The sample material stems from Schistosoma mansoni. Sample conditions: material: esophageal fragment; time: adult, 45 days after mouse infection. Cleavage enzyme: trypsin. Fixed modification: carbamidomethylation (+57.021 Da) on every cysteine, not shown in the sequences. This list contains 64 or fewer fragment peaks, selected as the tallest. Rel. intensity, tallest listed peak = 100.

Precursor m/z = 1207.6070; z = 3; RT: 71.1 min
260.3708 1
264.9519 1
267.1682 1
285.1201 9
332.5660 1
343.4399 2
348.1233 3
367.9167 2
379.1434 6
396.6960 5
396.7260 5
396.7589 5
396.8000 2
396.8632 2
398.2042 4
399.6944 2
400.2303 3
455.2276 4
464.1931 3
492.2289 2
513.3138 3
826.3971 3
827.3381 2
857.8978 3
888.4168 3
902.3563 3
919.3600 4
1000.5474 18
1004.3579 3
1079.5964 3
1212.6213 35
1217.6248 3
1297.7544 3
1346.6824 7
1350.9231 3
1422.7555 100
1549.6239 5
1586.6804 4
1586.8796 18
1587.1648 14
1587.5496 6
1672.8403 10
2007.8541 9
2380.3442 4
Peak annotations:
| m/z | ion |
|---|---|
| 400.2303 | y4 |
| 513.3138 | y5 |
| 1000.5474 | y10 |
| 1212.6213 | y12 |
| 1422.7555 | y14 |
| 1672.8403 | y16 |
| 379.1434 | b3 |
| 492.2289 | b4 |
| 1217.6248 | b11 |
| 1346.6824 | b12 |
| 348.1233 | int EAM(ox) |
Peptide matches:
  ACFISLNPSKVEAM(ox)EALASYPLPDGSTLEIGPAR	high
Error: +2.5 ppm
Share of listed intensity explained: 58%
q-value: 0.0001
Stretches of unproven order: A1-F3, S5-V11, A13-A18, S19-Y20, P21-L22, P23-D24, G25-E29, G31-R34